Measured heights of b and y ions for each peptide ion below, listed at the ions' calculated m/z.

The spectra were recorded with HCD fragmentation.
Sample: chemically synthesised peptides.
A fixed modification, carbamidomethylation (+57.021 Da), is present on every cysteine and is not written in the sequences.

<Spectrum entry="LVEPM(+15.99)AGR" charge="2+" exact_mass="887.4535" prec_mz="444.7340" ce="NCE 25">
<mz_array>175.119 213.160 225.610 232.140 274.136 303.178 338.658 342.202 388.192 450.213 547.266 586.291 657.328 676.308 714.349 775.377</mz_array>
<intensity_array>1 72 5 7 32 9 5 17 3 3 100 1 1 93 1 16</intensity_array>
<ion>"y1" "b2" "y4^2" "y2" "y5^2" "y3" "y6^2" "b3" "y7^2" "y4" "y5" "b5" "b6" "y6" "b7" "y7"</ion>
</Spectrum>

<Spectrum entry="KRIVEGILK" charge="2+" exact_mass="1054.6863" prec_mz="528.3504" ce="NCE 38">
<mz_array>147.113 260.197 285.203 342.214 398.287 398.756 430.302 497.356 626.398 683.420 796.504 909.588 927.599</mz_array>
<intensity_array>94 48 9 4 3 8 6 4 21 85 100 30 8</intensity_array>
<ion>"y1" "y2" "b2" "b6^2" "b3" "b7^2" "y4" "b4" "b5" "b6" "b7" "b8" "y8"</ion>
</Spectrum>

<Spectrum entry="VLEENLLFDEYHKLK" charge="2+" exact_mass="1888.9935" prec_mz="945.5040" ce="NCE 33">
<mz_array>147.113 213.160 260.197 342.202 388.292 471.245 525.351 585.288 596.822 653.364 688.414 698.372 710.385 774.906 811.456 815.909 817.457 839.428 872.451 895.970 932.484 958.524 1073.551 1079.552 1192.636 1305.720 1365.657 1419.763 1502.716 1548.806 1630.811 1677.848 1790.932</mz_array>
<intensity_array>15 86 25 31 28 16 37 22 5 23 24 28 7 10 6 2 31 20 3 12 43 2 2 100 91 25 1 27 3 16 5 16 1</intensity_array>
<ion>"y1" "b2" "y2" "b3" "y3" "b4" "y4" "b5" "y9^2" "y10^2" "y5" "b6" "y11^2" "y12^2" "b7" "b13^2" "y6" "y13^2" "b14^2" "y14^2" "y7" "b8" "b9" "y8" "y9" "y10" "b11" "y11" "b12" "y12" "b13" "y13" "y14"</ion>
</Spectrum>

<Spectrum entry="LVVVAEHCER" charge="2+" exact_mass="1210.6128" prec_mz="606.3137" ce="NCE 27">
<mz_array>175.119 213.160 304.162 312.228 365.650 401.169 411.297 450.703 464.192 482.334 500.237 549.772 601.251 611.376 730.294 748.435 801.331 900.399 908.466 999.468 1037.508 1098.536</mz_array>
<intensity_array>6 63 3 43 2 15 9 35 9 3 100 18 28 3 32 3 71 55 2 56 2 2</intensity_array>
<ion>"y1" "b2" "y2" "b3" "y5^2" "y6^2" "b4" "y7^2" "y3" "b5" "y8^2" "y9^2" "y4" "b6" "y5" "b7" "y6" "y7" "b8" "y8" "b9" "y9"</ion>
</Spectrum>